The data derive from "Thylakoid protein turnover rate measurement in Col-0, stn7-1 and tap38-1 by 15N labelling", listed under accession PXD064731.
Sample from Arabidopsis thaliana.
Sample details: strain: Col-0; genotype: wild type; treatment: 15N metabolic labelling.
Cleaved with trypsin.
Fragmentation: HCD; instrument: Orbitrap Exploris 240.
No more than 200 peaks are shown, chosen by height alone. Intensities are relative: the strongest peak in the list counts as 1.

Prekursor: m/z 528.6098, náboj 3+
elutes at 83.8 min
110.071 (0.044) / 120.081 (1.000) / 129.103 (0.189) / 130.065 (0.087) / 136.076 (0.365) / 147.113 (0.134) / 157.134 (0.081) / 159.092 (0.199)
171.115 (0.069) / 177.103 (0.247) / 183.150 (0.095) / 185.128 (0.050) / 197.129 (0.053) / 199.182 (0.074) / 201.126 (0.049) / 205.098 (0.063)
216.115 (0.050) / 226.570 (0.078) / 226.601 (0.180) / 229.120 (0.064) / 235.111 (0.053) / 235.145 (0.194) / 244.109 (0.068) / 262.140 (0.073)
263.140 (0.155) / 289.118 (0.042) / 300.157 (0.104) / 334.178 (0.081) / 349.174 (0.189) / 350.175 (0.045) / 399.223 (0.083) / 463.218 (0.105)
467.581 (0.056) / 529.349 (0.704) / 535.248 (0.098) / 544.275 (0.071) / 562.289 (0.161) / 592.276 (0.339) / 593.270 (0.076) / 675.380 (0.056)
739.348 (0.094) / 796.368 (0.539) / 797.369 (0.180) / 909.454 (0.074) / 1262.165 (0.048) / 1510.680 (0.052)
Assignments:
147.113	y1+ +K
262.140	y2+ +D
349.174	y3+ +S
535.248	y4+ +W
592.276	y5+ +G
739.348	y6+ +F
796.368	y7+ +G
909.454	y8+ +L
263.140	b2+ +VY
334.178	b3+ +A
562.289	b5+ +LD
675.380	b6+ +L
129.103	y1-H2O+
544.275	b5-H2O+
235.145	a2+
157.134	internal AL-CO
171.115	internal LG
177.103	internal GF-CO
185.128	internal AL
201.126	internal LD-CO
205.098	internal GF
216.115	internal GW-CO
229.120	internal LD
235.111	internal YA
244.109	internal GW
300.157	internal ALD
463.218	internal YALD
120.081	imm(F)
136.076	imm(Y)
159.092	imm(W)
350.175	y3+ 13C
797.369	y7+ 13C
Proposed peptide: VYALDLLGFGWSDK (confident, 99%)
Mods: none
Formula: C76H110N16O21
Calculated mass: 1582.8031 Da
Precursor error: +2.8 ppm
Backbone bonds with an ion: 11 of 13
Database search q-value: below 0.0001
Residues whose order the peaks leave open: V1-Y2, L4-D5